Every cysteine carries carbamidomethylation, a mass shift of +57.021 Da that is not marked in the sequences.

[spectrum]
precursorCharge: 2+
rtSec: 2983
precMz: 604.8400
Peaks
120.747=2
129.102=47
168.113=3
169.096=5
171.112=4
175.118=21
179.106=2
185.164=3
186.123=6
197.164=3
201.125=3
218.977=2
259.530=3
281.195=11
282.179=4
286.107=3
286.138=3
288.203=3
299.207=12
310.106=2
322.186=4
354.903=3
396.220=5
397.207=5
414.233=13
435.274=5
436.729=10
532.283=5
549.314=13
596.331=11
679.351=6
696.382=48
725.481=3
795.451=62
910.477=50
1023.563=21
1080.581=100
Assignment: KGIDVFNLFR (high, 99%)
PTMs: none | Molecular formula: C57H89N15O14 | Precursor error: -4.9 ppm | Bonds covered: 9 of 9 | Protein match: Protein FAM200C (FAM200C, Q8IZ13) | Residues: 215-224 | Organism: Homo sapiens
Marked peaks:
175.118 y1
322.186 y2
435.274 y3
549.314 y4
696.382 y5
795.451 y6
910.477 y7
1023.563 y8
1080.581 y9
186.123 b2
299.207 b3
414.233 b4
532.283 y4-NH3
679.351 y5-NH3
168.113 b2-H2O
169.096 b2-NH3
281.195 b3-H2O
282.179 b3-NH3
396.220 b4-H2O
397.207 b4-NH3
596.331 p-NH3++
171.112 int. GI
286.138 int. GID

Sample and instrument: The sample was sourced from Homo sapiens. Fragmented using HCD.